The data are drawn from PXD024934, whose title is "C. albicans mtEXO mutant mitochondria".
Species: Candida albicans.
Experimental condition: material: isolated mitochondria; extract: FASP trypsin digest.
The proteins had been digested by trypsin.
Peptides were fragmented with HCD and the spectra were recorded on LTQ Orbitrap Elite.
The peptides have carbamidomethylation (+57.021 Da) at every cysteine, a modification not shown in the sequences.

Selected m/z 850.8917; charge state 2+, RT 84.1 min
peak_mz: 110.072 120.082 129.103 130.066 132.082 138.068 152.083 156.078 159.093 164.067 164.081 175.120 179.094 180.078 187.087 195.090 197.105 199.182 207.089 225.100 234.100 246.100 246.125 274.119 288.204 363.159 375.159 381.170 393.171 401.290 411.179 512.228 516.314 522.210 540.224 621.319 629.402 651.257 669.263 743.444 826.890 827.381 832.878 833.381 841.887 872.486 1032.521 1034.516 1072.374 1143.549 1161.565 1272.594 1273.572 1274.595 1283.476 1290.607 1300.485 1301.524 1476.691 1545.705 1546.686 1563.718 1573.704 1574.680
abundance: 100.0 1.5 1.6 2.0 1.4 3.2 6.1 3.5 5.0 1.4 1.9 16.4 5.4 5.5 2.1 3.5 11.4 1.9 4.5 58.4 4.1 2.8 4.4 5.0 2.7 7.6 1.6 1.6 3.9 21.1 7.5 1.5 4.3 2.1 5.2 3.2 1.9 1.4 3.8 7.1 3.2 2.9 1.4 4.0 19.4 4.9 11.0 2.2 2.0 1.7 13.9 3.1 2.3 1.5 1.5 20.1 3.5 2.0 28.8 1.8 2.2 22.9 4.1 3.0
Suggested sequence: HSWEECENLDLIR, 0.99
Chemical formula: C72H109N21O25S
Calculated monoisotopic mass: 1699.7624 Da
Bond coverage: 12 of 12
Precursor neutral mass: 1699.769 Da
Residues whose order the peaks leave open: none
Peaks accounted for: 175.120 = y1 | 288.204 = y2 | 401.290 = y3 | 516.314 = y4 | 629.402 = y5 | 743.444 = y6 | 872.486 = y7 | 1032.521 = y8 | 1161.565 = y9 | 1290.607 = y10 | 1476.691 = y11 | 1563.718 = y12 | 225.100 = b2 | 411.179 = b3 | 540.224 = b4 | 669.263 = b5 | 1072.374 = b8 | 1300.485 = b10 | 1143.549 = y9-H2O | 1272.594 = y10-H2O | 1273.572 = y10-NH3 | 1545.705 = y12-H2O | 1546.686 = y12-NH3 | 207.089 = b2-H2O | 393.171 = b3-H2O | 522.210 = b4-H2O | 651.257 = b5-H2O | 1283.476 = b10-NH3 | 197.105 = a2 | 512.228 = a4 | 841.887 = precursor-H2O++ | 246.125 = internal SW-CO | 274.119 = internal SW | 110.072 = imm(H) | 159.093 = imm(W)